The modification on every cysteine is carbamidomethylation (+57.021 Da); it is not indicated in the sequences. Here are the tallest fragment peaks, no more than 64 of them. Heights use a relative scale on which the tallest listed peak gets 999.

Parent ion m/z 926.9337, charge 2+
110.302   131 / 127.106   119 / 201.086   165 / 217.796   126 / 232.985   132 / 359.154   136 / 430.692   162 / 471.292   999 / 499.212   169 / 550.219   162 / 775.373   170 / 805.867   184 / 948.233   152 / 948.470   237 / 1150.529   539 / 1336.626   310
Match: EASGTASVSDSAFGDPVQK
Match probability: 0.90
PTMs: none
Elemental formula: C77H121N21O32
Monoisotopic mass: 1851.8487 Da
Precursor mass error: +2.3 ppm
Matched intensity: 62%
Backbone bonds with an ion: 5 of 18
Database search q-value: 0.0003
Protein: Uncharacterized protein (LOC112292928, A0A2K1JC80)
Position in protein: 153-171
Precursor neutral mass: 1851.853 Da
Interpreted peaks:
110.302   131 = ? / 127.106   119 = ? / 201.086   165 = b_2 / 217.796   126 = ? / 232.985   132 = ? / 359.154   136 = ? / 430.692   162 = ? / 471.292   999 = y_4 / 499.212   169 = b_6-H2O / 550.219   162 = ? / 775.373   170 = ? / 805.867   184 = ? / 948.233   152 = ? / 948.470   237 = y_9 / 1150.529   539 = y_11 / 1336.626   310 = y_13

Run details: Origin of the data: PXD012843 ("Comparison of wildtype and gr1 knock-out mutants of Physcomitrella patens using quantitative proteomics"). Sample: Physcomitrium patens. Cleaved with trypsin. Instrument: Q Exactive, HCD.